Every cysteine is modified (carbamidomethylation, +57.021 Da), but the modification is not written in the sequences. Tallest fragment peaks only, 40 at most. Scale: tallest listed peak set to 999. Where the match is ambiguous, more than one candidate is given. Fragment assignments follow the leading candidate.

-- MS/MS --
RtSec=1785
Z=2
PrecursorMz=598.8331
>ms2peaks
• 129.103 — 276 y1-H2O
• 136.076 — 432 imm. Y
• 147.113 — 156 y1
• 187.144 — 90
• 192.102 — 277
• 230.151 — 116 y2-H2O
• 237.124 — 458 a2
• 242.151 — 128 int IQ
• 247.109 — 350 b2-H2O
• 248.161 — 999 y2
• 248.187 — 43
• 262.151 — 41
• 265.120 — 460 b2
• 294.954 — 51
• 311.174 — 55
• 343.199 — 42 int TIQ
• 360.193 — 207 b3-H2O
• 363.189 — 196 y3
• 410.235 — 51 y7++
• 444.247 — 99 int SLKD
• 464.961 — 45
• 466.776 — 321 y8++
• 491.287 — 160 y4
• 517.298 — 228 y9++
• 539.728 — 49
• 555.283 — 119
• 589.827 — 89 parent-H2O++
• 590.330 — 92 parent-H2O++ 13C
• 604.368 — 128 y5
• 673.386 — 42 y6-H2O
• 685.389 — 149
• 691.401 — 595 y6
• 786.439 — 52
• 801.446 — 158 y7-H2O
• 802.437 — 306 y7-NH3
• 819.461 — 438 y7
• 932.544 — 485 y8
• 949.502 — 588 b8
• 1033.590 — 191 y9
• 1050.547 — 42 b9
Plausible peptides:
1. YTIQSLKDTK: 0.99
PTMs: none
Molecular formula: C53H89N13O18
Theoretical neutral mass: 1195.6449 Da
Backbone bonds with an ion: 9 of 9
Protein: Charged multivesicular body protein 5 (CHMP5, Q9NZZ3)
Residues: 94-103
Taxon: Homo sapiens
Stretches of unproven order: none

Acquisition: Organism: Homo sapiens. Fragmentation | HCD.